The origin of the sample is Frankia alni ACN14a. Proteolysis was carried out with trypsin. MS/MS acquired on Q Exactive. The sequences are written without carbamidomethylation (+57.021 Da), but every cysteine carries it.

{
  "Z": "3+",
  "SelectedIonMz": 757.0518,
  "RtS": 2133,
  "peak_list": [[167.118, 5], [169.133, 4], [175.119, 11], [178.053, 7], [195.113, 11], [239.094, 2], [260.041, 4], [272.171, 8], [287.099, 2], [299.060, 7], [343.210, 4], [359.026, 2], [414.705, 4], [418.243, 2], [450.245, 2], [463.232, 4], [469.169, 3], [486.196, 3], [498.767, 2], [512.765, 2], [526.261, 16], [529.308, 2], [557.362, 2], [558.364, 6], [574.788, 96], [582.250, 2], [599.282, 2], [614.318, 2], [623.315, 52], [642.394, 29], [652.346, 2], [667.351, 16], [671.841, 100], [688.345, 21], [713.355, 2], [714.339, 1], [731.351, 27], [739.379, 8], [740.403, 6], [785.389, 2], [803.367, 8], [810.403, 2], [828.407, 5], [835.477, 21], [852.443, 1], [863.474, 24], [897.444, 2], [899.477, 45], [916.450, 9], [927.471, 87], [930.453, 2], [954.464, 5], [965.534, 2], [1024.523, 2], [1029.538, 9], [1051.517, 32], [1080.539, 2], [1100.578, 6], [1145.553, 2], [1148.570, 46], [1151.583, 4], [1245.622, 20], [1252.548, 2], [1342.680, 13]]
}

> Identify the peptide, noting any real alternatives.
GRVVGM[Oxidation]DPVPPPPGSASSFAATR - 99%

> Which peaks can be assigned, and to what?
mz,ion
167.118,internal-PP-CO
175.119,y1+
195.113,internal-PP
414.705,b8++
418.243,y4+
512.765,b10++
526.261,y11++
574.788,y12++
623.315,y13++
652.346,y6+
667.351,b7-CH4SO+
671.841,y14++
731.351,b7+
739.379,y7+
810.403,y8+
828.407,b8+
863.474,b9-CH4SO+
897.444,y9+
899.477,a9+
927.471,b9+
954.464,y10+
1024.523,b10+
1051.517,y11+
1148.570,y12+
1245.622,y13+
1342.680,y14+

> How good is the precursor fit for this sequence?
The m/z should be 757.0513 in theory, so the error is +0.6 ppm.

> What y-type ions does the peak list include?
y1, y4, y6, y7, y8, y9, y10, y11, y12, y13 and y14.

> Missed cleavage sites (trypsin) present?
After R2; 1 in total.

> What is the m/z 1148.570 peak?
The annotation at m/z 1148.570 is y12+, which stands for the last 12 residues (PPGSASSFAATR), charge 1+.